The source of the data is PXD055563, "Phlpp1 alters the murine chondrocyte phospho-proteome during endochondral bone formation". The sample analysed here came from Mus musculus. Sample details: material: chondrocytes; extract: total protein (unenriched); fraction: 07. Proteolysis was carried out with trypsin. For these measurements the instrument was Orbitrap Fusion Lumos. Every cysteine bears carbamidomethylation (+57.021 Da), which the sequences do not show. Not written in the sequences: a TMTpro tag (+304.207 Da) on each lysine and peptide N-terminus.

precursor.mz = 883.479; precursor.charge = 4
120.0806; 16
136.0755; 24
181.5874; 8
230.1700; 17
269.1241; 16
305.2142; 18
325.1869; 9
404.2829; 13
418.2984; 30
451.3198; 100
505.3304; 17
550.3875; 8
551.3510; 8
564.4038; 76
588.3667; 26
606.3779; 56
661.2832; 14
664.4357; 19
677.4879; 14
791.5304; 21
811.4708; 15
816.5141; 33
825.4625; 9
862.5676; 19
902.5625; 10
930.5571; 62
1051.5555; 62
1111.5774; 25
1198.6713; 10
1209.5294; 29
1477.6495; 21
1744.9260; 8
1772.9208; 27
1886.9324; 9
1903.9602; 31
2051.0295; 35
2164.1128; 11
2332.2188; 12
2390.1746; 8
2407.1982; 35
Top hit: unidentified
Measured neutral mass: 3529.887 Da